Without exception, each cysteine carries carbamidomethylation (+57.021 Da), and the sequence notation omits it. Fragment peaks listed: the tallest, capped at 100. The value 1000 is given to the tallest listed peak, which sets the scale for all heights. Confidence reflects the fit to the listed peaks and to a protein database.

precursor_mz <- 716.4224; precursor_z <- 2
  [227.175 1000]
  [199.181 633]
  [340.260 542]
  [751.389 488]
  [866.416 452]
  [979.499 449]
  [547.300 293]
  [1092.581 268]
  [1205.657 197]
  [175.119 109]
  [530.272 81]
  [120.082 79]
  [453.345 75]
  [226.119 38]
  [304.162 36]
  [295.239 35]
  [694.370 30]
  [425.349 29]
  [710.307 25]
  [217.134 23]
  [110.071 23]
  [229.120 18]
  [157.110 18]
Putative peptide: ILLLIDGFPQFR, 0.99
Elemental formula: C70H110N16O16; Theoretical neutral mass: 1430.8286 Da; Bond coverage: 8 of 11; Observed mass: 1430.830 Da; Order taken from the database: P9-F11
Ions assigned:
227.175,b2
199.181,a2
340.260,b3
751.389,y6
866.416,y7
979.499,y8
547.300,y4
1092.581,y9
175.119,y1
530.272,y4-NH3
120.082,imm F
453.345,b4
226.119,internal-PQ
694.370,y5
425.349,a4
229.120,internal-ID
157.110,y1-H2O

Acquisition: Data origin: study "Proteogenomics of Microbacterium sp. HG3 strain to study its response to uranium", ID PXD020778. The sample material stems from Microbacterium sp. The protease used was trypsin. Acquisition instrument: Q Exactive HF.